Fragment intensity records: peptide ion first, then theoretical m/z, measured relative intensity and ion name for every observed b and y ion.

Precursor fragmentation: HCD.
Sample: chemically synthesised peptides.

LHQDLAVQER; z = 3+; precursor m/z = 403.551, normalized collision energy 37
175.119	95	y1
247.622	4	b4(2+)
251.150	82	b2
266.148	2	y4(2+)
304.162	27	y2
379.209	20	b3
432.220	100	y3
494.236	75	b4
531.289	65	y4
602.326	25	y5
607.320	19	b5
678.357	11	b6

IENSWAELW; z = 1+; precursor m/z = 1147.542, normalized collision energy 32
205.097	26	y1
243.134	100	b2
318.181	25	y2
357.177	54	b3
444.209	54	b4
518.261	3	y4
630.288	20	b5
701.325	24	b6
830.368	16	b7
943.452	4	b8

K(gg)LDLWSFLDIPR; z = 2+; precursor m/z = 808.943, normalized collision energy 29
272.172	53	y2
356.229	26	b2
385.256	45	y3
471.256	32	b3
500.283	14	y4
584.340	38	b4
760.435	27	y6
770.420	31	b5
847.467	90	y7
1033.547	100	y8
1146.631	39	y9
1232.631	13	b9
1261.658	89	y10
1374.742	17	y11

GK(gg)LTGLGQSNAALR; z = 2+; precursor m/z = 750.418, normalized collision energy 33
175.119	13	y1
288.203	4	y2
300.167	21	b2
359.240	4	y3
413.251	19	b3
430.277	5	y4
514.298	7	b4
544.320	5	y5
571.320	4	b5
631.352	17	y6
684.404	7	b6
721.907	1	y13(2+)
741.425	4	b7
759.411	12	y7
816.432	69	y8
869.484	1	b8
929.516	19	y9
986.538	73	y10
1070.559	5	b10
1087.585	100	y11
1200.670	67	y12

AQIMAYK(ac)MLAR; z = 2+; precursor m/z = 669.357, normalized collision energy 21
175.119	21	y1
200.103	85	b2
246.156	41	y2
313.187	57	b3
359.240	11	y3
444.228	15	b4
447.747	2	y7(2+)
490.281	17	y4
513.267	5	y8(2+)
515.265	20	b5
569.809	42	y9(2+)
633.839	6	y10(2+)
660.386	28	y5
678.328	9	b6
823.449	48	y6
848.433	10	b7
894.487	66	y7
979.474	10	b8
1025.527	100	y8
1092.558	25	b9
1138.611	75	y9
1163.595	13	b10

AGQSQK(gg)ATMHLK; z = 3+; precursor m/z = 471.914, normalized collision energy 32
129.066	67	b2
147.113	89	y1
257.124	24	b3
260.197	42	y2
393.199	19	b7(2+)
397.256	38	y3
471.763	42	y7(2+)
528.296	47	y4
579.308	48	y9(2+)
629.344	81	y5
643.338	22	y10(2+)
671.848	32	y11(2+)
700.381	100	y6
942.519	36	y7
1157.609	14	y9

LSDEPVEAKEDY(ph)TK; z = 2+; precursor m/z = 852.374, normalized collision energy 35
147.113	17	y1
316.150	63	b3
445.193	20	b4
491.190	22	y3
606.217	28	y4
630.281	96	y10(2+)
735.260	21	y5
863.355	49	y6
934.392	73	y7
1063.434	26	y8
1162.503	45	y9
1259.556	100	y10